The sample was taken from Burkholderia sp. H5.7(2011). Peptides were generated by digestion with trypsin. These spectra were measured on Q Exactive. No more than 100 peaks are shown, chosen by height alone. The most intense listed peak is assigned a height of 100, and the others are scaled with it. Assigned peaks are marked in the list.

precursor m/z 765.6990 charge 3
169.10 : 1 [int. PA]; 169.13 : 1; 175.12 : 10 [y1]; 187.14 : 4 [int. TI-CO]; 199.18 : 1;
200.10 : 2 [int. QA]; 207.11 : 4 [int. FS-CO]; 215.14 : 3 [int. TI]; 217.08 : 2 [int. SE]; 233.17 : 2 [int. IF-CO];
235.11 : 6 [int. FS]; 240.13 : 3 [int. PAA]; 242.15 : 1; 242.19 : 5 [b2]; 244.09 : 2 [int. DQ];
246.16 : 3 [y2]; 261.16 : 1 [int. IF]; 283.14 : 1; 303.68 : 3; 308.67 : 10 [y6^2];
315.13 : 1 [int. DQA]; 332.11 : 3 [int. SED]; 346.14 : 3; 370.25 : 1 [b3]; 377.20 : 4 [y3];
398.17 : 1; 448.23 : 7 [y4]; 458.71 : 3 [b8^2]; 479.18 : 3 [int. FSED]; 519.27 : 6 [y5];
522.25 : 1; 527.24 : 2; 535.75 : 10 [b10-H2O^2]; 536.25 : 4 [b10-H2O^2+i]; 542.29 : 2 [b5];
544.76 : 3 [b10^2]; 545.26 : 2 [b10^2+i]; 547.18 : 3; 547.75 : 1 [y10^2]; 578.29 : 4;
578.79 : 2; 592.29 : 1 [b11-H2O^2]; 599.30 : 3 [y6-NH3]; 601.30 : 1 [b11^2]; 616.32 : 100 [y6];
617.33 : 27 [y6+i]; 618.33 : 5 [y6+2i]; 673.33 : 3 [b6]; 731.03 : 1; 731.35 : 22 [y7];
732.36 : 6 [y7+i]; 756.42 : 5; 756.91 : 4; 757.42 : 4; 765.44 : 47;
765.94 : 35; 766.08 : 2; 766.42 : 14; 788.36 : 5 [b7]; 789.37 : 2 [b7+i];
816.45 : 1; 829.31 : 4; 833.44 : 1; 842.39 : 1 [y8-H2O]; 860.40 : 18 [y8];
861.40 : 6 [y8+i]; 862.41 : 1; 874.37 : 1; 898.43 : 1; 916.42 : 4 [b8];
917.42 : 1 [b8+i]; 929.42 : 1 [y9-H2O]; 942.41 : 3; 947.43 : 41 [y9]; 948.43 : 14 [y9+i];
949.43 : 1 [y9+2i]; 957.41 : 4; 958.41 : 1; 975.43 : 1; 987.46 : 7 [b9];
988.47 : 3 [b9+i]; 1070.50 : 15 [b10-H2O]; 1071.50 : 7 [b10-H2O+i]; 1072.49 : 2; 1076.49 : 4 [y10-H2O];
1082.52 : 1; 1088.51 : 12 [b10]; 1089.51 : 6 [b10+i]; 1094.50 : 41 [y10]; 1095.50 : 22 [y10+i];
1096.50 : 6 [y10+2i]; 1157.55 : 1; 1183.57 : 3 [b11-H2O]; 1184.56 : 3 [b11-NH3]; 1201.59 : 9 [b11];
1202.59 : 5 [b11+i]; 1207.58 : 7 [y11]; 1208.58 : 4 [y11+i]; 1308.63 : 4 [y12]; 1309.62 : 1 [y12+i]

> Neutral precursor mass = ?
2294.075 Da, calculated as (m/z − 1.00728) × 3.

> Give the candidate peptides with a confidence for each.
LKQGDMDQATIFSEDPAAMAR (very strong)

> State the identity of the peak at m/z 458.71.
The identity of the m/z 458.71 peak is b8^2: the first 8 residues (LKQGDMDQ), charge 2+.

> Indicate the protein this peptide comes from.
1-(5-phosphoribosyl)-5-[(5-phosphoribosylamino)methylideneamino] imidazole-4-carboxamide isomerase (hisA, A0A2S8IPK6, Burkholderia cepacia), residues 17 to 37 (not unique: other genes encoding it, 2).

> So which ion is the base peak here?
That peak, m/z 616.32, is y6: the last 6 residues (PAAMAR), charge 1+.